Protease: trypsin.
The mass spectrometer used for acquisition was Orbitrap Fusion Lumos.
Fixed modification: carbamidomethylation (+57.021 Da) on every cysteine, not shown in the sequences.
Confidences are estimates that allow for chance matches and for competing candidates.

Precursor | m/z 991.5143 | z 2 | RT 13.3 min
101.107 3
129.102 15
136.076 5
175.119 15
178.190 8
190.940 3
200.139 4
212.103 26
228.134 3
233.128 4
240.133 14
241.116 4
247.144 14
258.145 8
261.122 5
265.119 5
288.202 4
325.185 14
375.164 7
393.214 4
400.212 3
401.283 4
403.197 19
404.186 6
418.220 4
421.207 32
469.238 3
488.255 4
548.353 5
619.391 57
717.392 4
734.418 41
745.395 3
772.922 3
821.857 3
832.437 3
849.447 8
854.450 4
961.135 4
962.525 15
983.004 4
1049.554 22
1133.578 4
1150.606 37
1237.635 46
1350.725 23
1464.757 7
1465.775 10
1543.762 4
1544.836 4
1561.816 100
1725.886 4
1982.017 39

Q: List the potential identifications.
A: KEYPNLSTSLDDAFLLR [near certain, 99%]

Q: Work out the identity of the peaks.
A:
101.107  a1+
136.076  Y immonium
175.119  y1+
200.139  NL-CO internal
212.103  PN internal
228.134  NL internal
233.128  YP-CO internal
240.133  b2-H2O+
241.116  b2-NH3+
258.145  b2+
261.122  YP internal
288.202  y2+
325.185  PNL internal
375.164  YPN internal
393.214  a3+
401.283  y3+
403.197  b3-H2O+
404.186  b3-NH3+
421.207  b3+
548.353  y4+
619.391  y5+
717.392  y6-NH3+
734.418  y6+
745.395  b6+
849.447  y7+
962.525  y8+
983.004  parent-NH3++
1049.554  y9+
1133.578  b10+
1150.606  y10+
1237.635  y11+
1350.725  y12+
1464.757  y13+
1561.816  y14+
1982.017  parent+

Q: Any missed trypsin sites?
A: Yes, 1; the enzyme did not cut after K1.